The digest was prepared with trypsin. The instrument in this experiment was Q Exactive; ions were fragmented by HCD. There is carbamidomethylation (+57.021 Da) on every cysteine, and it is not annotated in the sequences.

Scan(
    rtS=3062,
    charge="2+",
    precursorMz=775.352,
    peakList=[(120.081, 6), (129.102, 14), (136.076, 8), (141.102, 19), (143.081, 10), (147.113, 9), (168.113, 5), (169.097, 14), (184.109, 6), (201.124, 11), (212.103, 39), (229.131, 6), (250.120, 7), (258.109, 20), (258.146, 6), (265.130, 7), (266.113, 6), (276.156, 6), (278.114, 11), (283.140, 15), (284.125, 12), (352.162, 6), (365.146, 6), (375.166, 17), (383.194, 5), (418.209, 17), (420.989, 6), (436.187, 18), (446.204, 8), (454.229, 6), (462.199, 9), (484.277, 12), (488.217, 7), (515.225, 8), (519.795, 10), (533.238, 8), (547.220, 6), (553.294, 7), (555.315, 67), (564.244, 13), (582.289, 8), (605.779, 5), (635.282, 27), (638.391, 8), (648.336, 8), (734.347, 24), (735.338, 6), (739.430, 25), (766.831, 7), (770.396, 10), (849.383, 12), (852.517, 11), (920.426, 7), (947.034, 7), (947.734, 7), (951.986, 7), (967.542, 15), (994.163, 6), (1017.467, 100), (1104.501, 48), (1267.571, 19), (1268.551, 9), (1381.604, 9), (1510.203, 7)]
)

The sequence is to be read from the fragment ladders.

The precursor at m/z 775.352 with charge 2+ has a neutral mass of 1548.689 Da.

y series, read from the C-terminus, beginning at water plus a proton (19.018):
y1 147.113: +128.095 = K
y2 276.156: +129.043 = E
y3 436.187: +160.031 = C(+57.02)
y4 564.244: +128.057 = Q
y5 635.282: +71.038 = A
y6 734.347: +99.065 = V
y7 849.383: +115.036 = D
y8 920.426: +71.043 = A
y9 1017.467: +97.041 = P
y10 1104.501: +87.034 = S
y11 1267.571: +163.070 = Y
y12 1381.604: +114.033 = N
What is left from the last y ion to MH+: 168.09 = a gap consistent with A + P

b ladder (N-terminus first), start = proton (1.007):
b2 169.097: +168.090 = a gap consistent with A + P
b3 283.140: +114.043 = N
b4 446.204: +163.064 = Y
b5 533.238: +87.034 = S

Putting the steps together: [gap 168.090]NYSPADVAQCEK. This is not a full sequence.

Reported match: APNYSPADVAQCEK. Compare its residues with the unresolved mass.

168.090: AP, 168.090 by calculation
Peptide mass: 1548.688 Da (calculated).

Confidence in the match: near certain, 99%
Marked peaks: 129.10 -> y1-H2O+, 136.08 -> imm Y, 141.10 -> a2+, 147.11 -> y1+, 169.10 -> b2+, 184.11 -> int(PN-CO), 212.10 -> int(PN), 250.12 -> int(NY-CO), 258.15 -> y2-H2O+, 265.13 -> b3-H2O+, 266.11 -> b3-NH3+, 276.16 -> y2+, 278.11 -> int(NY), 283.14 -> b3+, 284.13 -> int(PAD), 365.15 -> int(NYS), 375.17 -> int(PNY), 383.19 -> int(PADV), 418.21 -> a4+, 436.19 -> y3+, 446.20 -> b4+, 454.23 -> int(PADVA), 462.20 -> int(PNYS), 515.23 -> b5-H2O+, 533.24 -> b5+, 547.22 -> y4-NH3+, 564.24 -> y4+, 582.29 -> int(PADVAQ), 635.28 -> y5+, 734.35 -> y6+, 766.83 -> precursor-NH3++, 849.38 -> y7+, 920.43 -> y8+, 1017.47 -> y9+, 1104.50 -> y10+, 1267.57 -> y11+, 1381.60 -> y12+